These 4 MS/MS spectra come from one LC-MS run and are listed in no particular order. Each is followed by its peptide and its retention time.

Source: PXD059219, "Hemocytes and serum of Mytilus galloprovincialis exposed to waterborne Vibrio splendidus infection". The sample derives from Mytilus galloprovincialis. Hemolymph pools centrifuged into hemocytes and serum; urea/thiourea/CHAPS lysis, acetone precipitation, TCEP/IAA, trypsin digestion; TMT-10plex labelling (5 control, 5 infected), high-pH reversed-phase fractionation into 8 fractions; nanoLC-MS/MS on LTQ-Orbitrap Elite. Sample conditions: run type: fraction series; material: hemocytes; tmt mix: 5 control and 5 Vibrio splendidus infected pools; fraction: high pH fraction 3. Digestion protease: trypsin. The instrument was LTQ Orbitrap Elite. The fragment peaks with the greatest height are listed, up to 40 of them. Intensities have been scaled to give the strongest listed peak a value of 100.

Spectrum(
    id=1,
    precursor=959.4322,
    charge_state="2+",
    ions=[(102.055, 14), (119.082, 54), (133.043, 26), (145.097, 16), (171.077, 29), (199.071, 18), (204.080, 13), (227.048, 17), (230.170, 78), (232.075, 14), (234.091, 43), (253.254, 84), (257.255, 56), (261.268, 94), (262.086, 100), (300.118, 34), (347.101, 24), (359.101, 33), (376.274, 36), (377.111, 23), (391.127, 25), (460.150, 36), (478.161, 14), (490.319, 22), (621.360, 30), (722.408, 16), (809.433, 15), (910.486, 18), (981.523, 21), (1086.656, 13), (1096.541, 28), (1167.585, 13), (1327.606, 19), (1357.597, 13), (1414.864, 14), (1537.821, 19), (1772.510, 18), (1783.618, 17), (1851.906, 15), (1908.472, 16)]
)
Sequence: TC(+57.02)ESIC(+57.02)ADATSTMNK(+229.16) 99%
Identified fragments:
376.274	y1
490.319	y2
621.360	y3
722.408	y4
809.433	y5
910.486	y6
981.523	y7
1096.541	y8
1167.585	y9
1327.606	y10
262.086	b2
391.127	b3
478.161	b4
460.150	b4-H2O
234.091	a2
347.101	int C(+57.02)AD
359.101	int C(+57.02)ES-H2O
377.111	int C(+57.02)ES
102.055	Imm-E
133.043	Imm-C(cam)
230.170	whole tag
Retention time: 83.8 min

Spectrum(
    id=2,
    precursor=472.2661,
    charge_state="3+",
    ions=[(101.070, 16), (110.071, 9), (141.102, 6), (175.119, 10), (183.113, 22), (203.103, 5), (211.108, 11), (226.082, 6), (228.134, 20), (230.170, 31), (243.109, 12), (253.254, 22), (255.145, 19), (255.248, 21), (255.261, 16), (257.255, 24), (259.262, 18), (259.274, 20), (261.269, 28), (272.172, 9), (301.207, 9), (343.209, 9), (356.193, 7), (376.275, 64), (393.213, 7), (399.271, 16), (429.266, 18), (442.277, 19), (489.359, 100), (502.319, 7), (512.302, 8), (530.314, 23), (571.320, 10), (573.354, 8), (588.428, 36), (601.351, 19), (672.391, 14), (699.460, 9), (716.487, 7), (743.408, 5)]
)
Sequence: (+229.16)-AQTAAATEVAPR 99%
Identified fragments:
175.119	y1
272.172	y2
343.209	y3
442.277	y4
571.320	y5
743.408	y7
301.207	b1
429.266	b2
530.314	b3
601.351	b4
672.391	b5
255.145	y2-NH3
512.302	b3-H2O
502.319	a3
573.354	a4
101.070	Imm-Q
230.170	whole tag
Retention time: 56.4 min

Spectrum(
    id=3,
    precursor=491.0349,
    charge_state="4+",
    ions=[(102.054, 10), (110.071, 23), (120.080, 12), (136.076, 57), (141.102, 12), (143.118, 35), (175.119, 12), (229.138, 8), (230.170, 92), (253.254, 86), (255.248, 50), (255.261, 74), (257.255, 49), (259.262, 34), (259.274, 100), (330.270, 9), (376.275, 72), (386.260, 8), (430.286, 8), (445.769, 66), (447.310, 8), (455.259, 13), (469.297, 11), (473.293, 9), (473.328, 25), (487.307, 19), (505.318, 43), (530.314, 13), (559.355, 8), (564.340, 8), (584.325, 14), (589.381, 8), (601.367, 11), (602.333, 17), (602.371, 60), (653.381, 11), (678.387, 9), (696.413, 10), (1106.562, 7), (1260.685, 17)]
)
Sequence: EK(+229.16)DEGK(+229.16)DVPEK(+229.16) 99%
Identified fragments:
376.275	y1
505.318	y2
602.371	y3
487.307	b2
602.333	b3
1260.685	b7
469.297	b2-H2O
584.325	b3-H2O
102.054	a1
530.314	int GK(+229.16)D
230.170	whole tag
Retention time: 54.7 min

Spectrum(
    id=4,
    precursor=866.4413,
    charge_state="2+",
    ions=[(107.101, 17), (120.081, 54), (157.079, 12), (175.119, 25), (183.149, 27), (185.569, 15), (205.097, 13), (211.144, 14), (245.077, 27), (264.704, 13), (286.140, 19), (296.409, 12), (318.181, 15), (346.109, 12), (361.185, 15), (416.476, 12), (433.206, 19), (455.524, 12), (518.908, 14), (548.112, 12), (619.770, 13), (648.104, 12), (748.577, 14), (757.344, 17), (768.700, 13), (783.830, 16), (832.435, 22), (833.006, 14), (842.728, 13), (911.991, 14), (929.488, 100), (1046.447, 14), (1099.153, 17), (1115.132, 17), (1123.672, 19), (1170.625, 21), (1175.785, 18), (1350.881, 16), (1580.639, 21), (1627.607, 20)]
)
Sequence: FGLDEIQPPIFNGER 99%
Identified fragments:
175.119	y1
361.185	y3
832.435	y7
929.488	y8
1170.625	y10
205.097	b2
318.181	b3
433.206	b4
286.140	int GLD
120.081	Imm-F
Retention time: 153.8 min